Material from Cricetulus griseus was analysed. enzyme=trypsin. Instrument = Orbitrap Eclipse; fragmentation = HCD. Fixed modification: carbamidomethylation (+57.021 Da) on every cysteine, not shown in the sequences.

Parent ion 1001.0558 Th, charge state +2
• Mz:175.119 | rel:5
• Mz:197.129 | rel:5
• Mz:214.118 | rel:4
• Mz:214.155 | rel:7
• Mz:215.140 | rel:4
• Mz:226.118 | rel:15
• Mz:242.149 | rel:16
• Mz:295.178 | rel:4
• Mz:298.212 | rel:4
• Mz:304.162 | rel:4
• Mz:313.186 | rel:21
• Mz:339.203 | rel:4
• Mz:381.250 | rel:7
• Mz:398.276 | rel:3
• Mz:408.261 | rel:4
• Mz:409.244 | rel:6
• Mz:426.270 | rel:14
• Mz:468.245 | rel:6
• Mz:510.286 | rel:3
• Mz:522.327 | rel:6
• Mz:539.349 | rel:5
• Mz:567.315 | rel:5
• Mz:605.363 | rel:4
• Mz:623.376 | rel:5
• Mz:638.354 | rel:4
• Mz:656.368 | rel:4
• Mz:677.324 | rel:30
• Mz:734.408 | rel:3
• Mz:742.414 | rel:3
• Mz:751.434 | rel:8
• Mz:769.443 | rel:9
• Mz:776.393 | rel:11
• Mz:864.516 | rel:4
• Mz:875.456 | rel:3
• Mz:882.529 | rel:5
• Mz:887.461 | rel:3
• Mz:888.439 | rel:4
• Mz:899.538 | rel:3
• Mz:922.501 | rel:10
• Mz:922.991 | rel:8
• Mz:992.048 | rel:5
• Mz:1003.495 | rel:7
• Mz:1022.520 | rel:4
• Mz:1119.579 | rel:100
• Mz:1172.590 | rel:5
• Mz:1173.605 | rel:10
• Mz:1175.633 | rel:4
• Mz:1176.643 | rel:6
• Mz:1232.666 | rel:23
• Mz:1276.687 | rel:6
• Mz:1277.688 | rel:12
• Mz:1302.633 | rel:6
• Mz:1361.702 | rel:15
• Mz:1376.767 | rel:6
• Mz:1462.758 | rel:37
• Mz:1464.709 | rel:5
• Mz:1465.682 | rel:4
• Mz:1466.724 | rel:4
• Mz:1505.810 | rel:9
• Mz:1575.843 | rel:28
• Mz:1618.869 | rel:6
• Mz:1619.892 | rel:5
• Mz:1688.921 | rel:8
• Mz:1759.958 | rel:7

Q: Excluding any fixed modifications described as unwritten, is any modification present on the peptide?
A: No reportable modification.

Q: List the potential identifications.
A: QLAILTELPFVVPFEER
ID confidence: firm, 99%

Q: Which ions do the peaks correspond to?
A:
m/z 175.119: y1
m/z 197.129: internal VP
m/z 214.155: a2
m/z 215.140: internal LT
m/z 242.149: b2
m/z 295.178: b3-H2O
m/z 298.212: internal LAI
m/z 304.162: y2
m/z 313.186: b3
m/z 398.276: a4
m/z 408.261: b4-H2O
m/z 409.244: b4-NH3
m/z 426.270: b4
m/z 522.327: b5-NH3
m/z 539.349: b5
m/z 623.376: b6-NH3
m/z 677.324: y5
m/z 751.434: b7-H2O
m/z 769.443: b7
m/z 776.393: y6
m/z 864.516: b8-H2O
m/z 875.456: y7
m/z 882.529: b8
m/z 992.048: precursor-H2O^2
m/z 1022.520: y8
m/z 1119.579: y9
m/z 1232.666: y10
m/z 1361.702: y11
m/z 1462.758: y12
m/z 1575.843: y13
m/z 1688.921: y14
m/z 1759.958: y15

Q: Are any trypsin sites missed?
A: The peptide contains none.

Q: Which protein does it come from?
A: Ubiquitin-protein ligase E3C (Ube3c, A0A8C2LZX2), residues 682 to 698 (not unique: other genes encoding it, 2).

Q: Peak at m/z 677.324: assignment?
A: Peak at m/z 677.324, assigned y5: the last 5 residues (PFEER), charge 1+.

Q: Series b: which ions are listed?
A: b2, b3, b4, b5, b7 and b8.